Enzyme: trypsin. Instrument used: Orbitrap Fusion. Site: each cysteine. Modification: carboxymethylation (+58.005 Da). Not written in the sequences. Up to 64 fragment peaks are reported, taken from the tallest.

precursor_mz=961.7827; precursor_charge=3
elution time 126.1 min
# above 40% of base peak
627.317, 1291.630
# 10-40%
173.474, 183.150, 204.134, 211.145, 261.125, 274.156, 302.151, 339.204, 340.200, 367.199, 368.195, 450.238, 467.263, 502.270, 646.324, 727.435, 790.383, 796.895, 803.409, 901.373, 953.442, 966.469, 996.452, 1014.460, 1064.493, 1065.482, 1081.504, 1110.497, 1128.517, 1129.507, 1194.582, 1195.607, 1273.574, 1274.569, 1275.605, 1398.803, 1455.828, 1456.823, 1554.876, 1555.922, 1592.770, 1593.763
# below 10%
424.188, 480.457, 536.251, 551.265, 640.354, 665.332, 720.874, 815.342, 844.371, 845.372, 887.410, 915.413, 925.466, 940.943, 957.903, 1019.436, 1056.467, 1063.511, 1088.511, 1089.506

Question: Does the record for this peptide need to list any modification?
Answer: Yes. The peptide carries the following: oxidation on M4.

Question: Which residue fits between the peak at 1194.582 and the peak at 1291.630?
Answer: The difference is 97.048, which corresponds to proline (P), residue mass 97.053.

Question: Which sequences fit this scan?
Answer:
1. VGTM[Oxidation]EYFGLGGYPGFPLQYYPYYGK	very high, 99%

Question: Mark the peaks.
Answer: 183.150 PL-CO internal, 204.134 y2, 211.145 PL internal, 261.125 YP internal, 302.151 PGF internal, 339.204 PLQ internal, 367.199 y3, 424.188 YYP internal, 502.270 PLQY internal, 627.317 y5, 646.324 y10++, 665.332 PLQYY internal, 790.383 y6, 796.895 y13++, 844.371 b7, 901.373 b8, 953.442 y7, 996.452 b9-H2O, 1014.460 b9, 1064.493 y8-NH3, 1081.504 y8, 1110.497 b11-H2O, 1128.517 b11, 1194.582 y9, 1273.574 b12-H2O, 1274.569 b12-H2O isotope, 1291.630 y10, 1592.770 y13, 1593.763 y13 isotope